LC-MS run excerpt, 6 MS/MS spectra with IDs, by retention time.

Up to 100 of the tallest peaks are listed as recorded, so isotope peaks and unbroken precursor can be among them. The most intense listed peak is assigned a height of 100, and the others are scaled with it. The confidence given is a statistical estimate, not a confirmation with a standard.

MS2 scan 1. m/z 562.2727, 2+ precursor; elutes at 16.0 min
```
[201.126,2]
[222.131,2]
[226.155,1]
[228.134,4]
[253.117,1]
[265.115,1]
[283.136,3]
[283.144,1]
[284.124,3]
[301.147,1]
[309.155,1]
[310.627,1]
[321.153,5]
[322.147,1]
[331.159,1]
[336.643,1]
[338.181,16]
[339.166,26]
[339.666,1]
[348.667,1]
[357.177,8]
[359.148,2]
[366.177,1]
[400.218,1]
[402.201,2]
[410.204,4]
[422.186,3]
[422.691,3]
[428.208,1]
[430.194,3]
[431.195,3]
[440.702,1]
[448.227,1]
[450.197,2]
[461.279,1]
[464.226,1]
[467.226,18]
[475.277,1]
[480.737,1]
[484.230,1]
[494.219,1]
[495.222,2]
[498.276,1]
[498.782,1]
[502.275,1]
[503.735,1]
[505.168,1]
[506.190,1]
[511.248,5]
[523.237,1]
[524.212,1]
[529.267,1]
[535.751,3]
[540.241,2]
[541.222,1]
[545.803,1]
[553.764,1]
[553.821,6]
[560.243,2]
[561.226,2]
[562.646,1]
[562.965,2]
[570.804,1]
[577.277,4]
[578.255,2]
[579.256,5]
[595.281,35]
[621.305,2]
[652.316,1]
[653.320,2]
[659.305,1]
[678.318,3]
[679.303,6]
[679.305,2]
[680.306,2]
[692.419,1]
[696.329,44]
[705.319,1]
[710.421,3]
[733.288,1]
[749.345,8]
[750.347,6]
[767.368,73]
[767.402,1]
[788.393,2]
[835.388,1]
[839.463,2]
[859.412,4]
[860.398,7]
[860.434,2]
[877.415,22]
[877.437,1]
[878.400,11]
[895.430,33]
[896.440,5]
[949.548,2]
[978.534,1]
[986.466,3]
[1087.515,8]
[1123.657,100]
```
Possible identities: {"EVQATQEYR": 0.99}
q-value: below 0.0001 | From protein: DUF4112 domain-containing protein (CCNA_02461, A0A0H3CAQ1) | Residues: 127-135
Fragment matches: 201.13 a2, 228.13 internal-VQ, 321.15 y2-NH3, 338.18 y2, 339.17 b3-H2O, 348.67 y5^2, 357.18 b3, 400.22 a4, 410.20 b4-H2O, 428.21 b4, 430.19 internal-ATQE, 450.20 y3-NH3, 467.23 y3, 511.25 b5-H2O, 529.27 b5, 553.76 precursor-NH3^2, 577.28 y4-H2O, 578.26 y4-NH3, 595.28 y4, 678.32 y5-H2O, 679.31 y5-NH3, 680.31 y5-NH3 13C, 696.33 y5, 749.35 y6-H2O, 750.35 y6-H2O 13C, 767.37 y6, 877.42 y7-H2O, 878.40 y7-NH3, 895.43 y7, 896.44 y7 13C

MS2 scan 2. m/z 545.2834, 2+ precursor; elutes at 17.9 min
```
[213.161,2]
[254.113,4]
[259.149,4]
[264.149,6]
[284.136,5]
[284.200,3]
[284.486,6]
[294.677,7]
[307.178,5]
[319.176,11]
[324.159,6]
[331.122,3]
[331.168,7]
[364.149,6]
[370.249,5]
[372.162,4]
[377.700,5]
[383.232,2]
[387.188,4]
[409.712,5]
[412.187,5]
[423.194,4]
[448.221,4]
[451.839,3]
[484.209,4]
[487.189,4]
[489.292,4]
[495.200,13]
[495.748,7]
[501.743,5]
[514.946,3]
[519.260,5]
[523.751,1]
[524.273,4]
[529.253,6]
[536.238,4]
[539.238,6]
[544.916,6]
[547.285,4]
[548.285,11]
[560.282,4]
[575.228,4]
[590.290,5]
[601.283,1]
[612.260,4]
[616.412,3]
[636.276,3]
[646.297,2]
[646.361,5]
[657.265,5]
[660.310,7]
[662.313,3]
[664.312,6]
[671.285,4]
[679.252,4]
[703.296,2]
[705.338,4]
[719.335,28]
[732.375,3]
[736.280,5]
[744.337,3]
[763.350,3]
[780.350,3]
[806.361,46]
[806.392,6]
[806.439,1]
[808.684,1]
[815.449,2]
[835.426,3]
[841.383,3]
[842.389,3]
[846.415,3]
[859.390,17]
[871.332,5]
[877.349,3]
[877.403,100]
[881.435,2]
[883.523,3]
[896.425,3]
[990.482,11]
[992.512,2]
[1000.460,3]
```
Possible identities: {"VIASGDVEGSR": 0.99}
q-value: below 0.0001 | From protein: GntR-family transcriptional regulator (CCNA_02744, A0A0H3CAL5) | Residues: 211-221
Fragment matches: 213.16 b2, 284.20 b3, 319.18 y3, 448.22 y4, 495.75 y10^2, 547.29 y5, 662.31 y6, 719.34 y7, 806.36 y8, 859.39 y9-H2O, 877.40 y9, 990.48 y10

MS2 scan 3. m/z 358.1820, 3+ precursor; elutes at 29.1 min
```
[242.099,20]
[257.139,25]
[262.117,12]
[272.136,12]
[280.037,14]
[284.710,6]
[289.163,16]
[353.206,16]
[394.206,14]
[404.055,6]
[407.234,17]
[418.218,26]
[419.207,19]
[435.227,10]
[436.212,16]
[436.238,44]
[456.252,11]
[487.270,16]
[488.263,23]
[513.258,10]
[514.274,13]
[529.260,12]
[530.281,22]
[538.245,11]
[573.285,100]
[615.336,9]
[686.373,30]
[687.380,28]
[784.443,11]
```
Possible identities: {"MASPLHFGGR": 0.90}
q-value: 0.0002 | From protein: Glucose / sorbosone dehydrogenase (CCNA_01575, A0A0H3C7S1) | Residues: 178-187
Fragment matches: 262.12 a3, 272.14 y3-NH3, 289.16 y3, 418.22 y4-H2O, 419.21 y4-NH3, 436.24 y4, 573.29 y5, 686.37 y6

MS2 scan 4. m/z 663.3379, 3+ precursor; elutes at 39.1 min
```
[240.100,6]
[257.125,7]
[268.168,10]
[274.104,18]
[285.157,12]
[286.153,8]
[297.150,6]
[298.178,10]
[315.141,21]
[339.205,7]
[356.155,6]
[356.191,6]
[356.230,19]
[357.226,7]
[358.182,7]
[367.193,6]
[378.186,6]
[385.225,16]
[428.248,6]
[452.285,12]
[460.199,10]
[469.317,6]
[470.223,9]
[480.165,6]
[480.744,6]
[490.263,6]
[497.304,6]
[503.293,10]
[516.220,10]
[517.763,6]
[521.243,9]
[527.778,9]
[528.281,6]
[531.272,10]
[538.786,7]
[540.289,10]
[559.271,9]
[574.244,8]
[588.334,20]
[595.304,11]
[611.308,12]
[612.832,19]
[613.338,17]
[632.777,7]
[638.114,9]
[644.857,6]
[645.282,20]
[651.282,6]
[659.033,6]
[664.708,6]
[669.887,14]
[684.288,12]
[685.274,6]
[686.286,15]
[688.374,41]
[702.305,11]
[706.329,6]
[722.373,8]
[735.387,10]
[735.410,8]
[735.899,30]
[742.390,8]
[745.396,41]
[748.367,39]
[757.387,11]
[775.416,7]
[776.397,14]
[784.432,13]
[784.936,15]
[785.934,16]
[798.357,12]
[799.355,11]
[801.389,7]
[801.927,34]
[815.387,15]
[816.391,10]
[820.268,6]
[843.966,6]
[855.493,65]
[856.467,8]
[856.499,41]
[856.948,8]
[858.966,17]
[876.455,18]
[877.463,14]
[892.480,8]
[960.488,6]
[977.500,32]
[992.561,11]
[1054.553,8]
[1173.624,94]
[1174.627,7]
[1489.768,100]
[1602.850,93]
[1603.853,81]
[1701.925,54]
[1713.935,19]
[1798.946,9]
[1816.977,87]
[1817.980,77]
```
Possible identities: {"NAAMWAGLPVTTSGQTINR": 0.99}
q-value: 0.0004 | From protein: acetyl-CoA C-acyltransferase (CCNA_03575, A0A0H3CFB3) | Residues: 70-88
Fragment matches: 240.10 b3-NH3, 257.13 b3, 268.17 internal-GLP, 298.18 internal-PVT, 339.21 internal-AGLP, 460.20 internal-AAMW, 480.74 y9-NH3^2, 503.29 y4, 538.79 y10^2, 574.24 b5, 645.28 b6, 684.29 b7-H2O, 685.27 b7-NH3, 688.37 y6, 702.31 b7, 798.36 b8-NH3, 799.36 b8-NH3 13C, 815.39 b8, 816.39 b8 13C, 876.46 y8, 877.46 y8 13C, 977.50 y9, 1173.62 y11, 1174.63 y11 13C

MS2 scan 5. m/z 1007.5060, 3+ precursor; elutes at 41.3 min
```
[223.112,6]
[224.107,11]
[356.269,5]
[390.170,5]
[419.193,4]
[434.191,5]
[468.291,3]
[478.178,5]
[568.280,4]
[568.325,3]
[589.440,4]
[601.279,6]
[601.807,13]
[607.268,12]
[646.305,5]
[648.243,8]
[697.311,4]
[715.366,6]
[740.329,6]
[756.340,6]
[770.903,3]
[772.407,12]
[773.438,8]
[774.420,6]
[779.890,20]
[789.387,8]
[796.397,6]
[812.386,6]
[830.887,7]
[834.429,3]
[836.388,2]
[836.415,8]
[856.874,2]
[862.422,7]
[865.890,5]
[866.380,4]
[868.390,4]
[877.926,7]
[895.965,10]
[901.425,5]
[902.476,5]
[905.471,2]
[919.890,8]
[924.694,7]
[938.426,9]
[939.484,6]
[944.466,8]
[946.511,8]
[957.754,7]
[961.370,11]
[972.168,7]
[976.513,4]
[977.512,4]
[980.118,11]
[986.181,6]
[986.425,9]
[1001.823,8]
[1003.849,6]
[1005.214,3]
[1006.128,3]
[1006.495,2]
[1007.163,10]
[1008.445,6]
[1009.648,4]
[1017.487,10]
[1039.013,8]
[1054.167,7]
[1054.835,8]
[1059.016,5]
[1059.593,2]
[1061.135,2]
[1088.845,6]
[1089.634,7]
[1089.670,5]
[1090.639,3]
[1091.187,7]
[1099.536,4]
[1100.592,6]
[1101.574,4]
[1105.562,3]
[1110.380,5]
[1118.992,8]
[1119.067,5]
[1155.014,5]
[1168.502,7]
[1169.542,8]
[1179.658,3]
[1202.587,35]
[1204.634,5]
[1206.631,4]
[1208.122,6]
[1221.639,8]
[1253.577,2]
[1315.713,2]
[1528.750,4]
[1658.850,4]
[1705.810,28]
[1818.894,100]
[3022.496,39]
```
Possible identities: {"SYDAGIKPLLDQQM[Oxidation]ELPEAFEAASGPVK": 0.90}
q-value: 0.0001 | From protein: Flagellar biosynthetic protein FliP (fliP, Q45980) | Residues: 125-152
Fragment matches: 223.11 a2, 390.17 internal-M[Oxidation]EL, 419.19 internal-AFEA, 601.81 y12^2, 607.27 b6, 715.37 b13^2, 779.89 b14-H2O^2, 796.40 y15^2, 901.43 b16-NH3^2, 905.47 y9, 976.51 y10, 977.51 y10 13C, 1001.82 precursor-NH3^3, 1105.56 y11, 1202.59 y12, 1315.71 y13, 1705.81 b15, 1818.89 b16

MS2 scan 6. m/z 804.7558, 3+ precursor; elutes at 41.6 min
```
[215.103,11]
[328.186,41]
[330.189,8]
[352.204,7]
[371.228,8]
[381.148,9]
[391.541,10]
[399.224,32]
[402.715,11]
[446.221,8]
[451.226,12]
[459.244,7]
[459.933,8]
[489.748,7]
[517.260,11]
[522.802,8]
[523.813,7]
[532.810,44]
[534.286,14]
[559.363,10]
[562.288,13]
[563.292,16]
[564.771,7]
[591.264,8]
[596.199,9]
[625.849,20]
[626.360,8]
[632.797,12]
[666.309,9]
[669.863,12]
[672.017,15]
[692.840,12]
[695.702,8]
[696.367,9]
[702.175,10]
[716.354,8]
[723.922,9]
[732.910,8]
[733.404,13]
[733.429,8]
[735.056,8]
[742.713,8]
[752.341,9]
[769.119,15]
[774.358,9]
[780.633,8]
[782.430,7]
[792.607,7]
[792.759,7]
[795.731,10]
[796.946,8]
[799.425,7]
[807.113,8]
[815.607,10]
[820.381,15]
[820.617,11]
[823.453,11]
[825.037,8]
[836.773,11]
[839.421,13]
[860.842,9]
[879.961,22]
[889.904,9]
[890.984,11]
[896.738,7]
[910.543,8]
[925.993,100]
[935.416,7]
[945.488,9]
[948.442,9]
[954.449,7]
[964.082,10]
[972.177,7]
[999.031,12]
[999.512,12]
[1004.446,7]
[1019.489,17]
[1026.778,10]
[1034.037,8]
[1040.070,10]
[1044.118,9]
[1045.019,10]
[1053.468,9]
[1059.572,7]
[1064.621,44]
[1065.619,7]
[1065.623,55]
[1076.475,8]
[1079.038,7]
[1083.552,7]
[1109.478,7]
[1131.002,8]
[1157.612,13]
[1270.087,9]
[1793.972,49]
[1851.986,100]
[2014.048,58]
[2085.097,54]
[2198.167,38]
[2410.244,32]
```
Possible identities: {"VDLAYGSNQLTWPGTHLVSVVR": 0.90}
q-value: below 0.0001 | From protein: Uncharacterized protein (CCNA_00263, A0A0H3C6D7) | Residues: 72-93
Fragment matches: 215.10 b2, 328.19 b3, 371.23 a4, 399.22 b4, 523.81 y10-H2O^2, 532.81 y10^2, 559.36 y5, 562.29 b5, 625.85 y11^2, 695.70 y19^3, 723.92 y13-H2O^2, 732.91 y13^2, 796.95 y14^2, 820.38 b8, 910.54 y8, 925.99 y17^2, 948.44 b9, 1034.04 y19-H2O^2, 1064.62 y10, 1065.62 y10 13C, 1065.62 y10 13C, 1793.97 y16, 2014.05 y18, 2085.10 y19, 2198.17 y20

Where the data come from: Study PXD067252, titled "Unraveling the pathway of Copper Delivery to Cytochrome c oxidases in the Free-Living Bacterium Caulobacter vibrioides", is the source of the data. The sample was prepared from Caulobacter vibrioides NA1000. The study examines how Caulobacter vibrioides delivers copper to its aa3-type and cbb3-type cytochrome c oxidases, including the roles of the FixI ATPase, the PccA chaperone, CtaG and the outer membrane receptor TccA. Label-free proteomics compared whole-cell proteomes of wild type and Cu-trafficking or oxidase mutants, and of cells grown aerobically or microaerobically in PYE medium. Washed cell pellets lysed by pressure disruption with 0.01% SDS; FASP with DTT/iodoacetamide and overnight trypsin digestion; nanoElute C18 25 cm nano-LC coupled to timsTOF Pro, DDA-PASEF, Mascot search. Sample conditions: strain: NA1000; material: whole cells. Digest: trypsin. Instrument used: timsTOF Pro.